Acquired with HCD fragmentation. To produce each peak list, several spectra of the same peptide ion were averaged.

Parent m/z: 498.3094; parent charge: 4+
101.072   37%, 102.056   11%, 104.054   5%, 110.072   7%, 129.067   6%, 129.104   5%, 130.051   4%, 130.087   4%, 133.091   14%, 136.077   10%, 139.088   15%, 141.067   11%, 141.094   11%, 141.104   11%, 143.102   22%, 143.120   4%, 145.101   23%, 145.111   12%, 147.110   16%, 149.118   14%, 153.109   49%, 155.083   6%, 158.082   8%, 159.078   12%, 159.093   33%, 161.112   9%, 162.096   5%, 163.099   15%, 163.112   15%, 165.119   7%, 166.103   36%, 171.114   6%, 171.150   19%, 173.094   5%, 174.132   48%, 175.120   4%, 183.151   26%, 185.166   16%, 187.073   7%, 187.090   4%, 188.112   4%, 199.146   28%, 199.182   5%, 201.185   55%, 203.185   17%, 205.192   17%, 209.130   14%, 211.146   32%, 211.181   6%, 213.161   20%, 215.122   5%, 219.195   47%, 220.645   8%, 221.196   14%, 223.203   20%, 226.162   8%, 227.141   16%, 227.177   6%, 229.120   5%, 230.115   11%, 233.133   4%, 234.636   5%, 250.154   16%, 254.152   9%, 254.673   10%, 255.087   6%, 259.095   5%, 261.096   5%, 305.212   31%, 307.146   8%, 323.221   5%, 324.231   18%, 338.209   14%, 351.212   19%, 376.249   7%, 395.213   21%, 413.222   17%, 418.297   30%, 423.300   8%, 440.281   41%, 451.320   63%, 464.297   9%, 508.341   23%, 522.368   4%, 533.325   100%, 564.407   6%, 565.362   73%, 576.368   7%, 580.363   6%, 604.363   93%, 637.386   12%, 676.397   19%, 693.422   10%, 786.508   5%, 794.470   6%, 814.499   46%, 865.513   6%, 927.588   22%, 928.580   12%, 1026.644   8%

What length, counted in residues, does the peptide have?
14 amino acid residues.

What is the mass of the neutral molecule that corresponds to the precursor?
Mass (neutral) 1989.208 Da, computed as (m/z − 1.00728) × 4.

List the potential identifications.
[iTRAQ8plex]-LDAPLIVVATQGGK[iTRAQ8plex] - 99%

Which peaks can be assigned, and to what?
533.33 (b2), 604.36 (b3), 565.36 (y3), 451.32 (y1), 814.50 (b5), 101.07 (immonium Q), 305.21 (tag ion), 418.30 (b1), 508.34 (y2), 927.59 (b6), 676.40 (y4-NH3), 324.23 (internal PLI), 928.58 (b6 iso1), 693.42 (y4), 254.67 (y2++), 1026.64 (b7), 423.30 (internal PLIV), 226.16 (y1++), 576.37 (a3), 865.51 (y6), 794.47 (y5), 786.51 (a5), 522.37 (internal PLIVV)